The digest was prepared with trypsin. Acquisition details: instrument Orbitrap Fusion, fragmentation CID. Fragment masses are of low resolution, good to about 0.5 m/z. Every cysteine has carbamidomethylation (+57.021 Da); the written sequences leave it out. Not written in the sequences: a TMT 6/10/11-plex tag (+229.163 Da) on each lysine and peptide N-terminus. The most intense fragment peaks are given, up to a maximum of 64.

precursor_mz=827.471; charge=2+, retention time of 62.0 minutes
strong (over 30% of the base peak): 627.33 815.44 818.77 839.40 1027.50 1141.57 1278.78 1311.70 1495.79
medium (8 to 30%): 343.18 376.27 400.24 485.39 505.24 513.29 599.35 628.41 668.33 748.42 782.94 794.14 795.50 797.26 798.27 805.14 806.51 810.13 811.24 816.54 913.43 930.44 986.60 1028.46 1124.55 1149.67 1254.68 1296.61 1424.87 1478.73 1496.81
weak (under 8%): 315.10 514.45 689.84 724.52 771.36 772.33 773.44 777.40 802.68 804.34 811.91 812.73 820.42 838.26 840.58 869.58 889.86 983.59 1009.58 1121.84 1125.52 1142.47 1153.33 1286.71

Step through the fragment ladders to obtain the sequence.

Precursor m/z 827.471 at 2+ works out to 1652.927 Da neutral mass.

In the y series, reading runs from the C-terminus and begins at water plus a proton (19.018):
y1 376.27: +357.25 = K(+229.16)
y2 505.24: +128.97 = E
y3 668.33: +163.09 = Y
y4 815.44: +147.11 = F
y5 930.44: +115.00 = D
y6 1027.50: +97.06 = P
y7 1141.57: +114.07 = N
y8 1254.68: +113.11 = L/I
y9 1311.70: +57.02 = G
MH+ exceeds the last y ion by 342.23, corresponding to L/I with the terminal +229.16

The b-ion series, read from the N-terminus, with a start of 1.007 (one proton):
b1 343.18: +342.17 = L/I with the terminal +229.16
b2 400.24: +57.06 = G
b3 513.29: +113.05 = L/I
b4 627.33: +114.04 = N
b5 724.52: +97.19 = P
b6 839.40: +114.88 = D
b7 986.60: +147.20 = F
b8 1149.67: +163.07 = Y
b9 1278.78: +129.11 = E
Last b ion to MH+ minus water: 357.14 = K(+229.16)

matched_peptide = LGINPDFYEK; calculated_mass = 1652.918 Da. These steps cannot tell L from I.

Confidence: 99%
Fragment ions: 315.10 (a1), 343.18 (b1), 376.27 (y1), 400.24 (b2), 485.39 (a3), 505.24 (y2), 513.29 (b3), 599.35 (a4), 627.33 (b4), 628.41 (b4 isotope), 668.33 (y3), 724.52 (b5), 815.44 (y4), 816.54 (y4 isotope), 818.77 (p-H2O++), 839.40 (b6), 840.58 (b6 isotope), 913.43 (y5-NH3), 930.44 (y5), 986.60 (b7), 1009.58 (y6-H2O), 1027.50 (y6), 1028.46 (y6 isotope), 1124.55 (y7-NH3), 1125.52 (y7-NH3 isotope), 1141.57 (y7), 1142.47 (y7 isotope), 1149.67 (b8), 1254.68 (y8), 1278.78 (b9), 1311.70 (y9)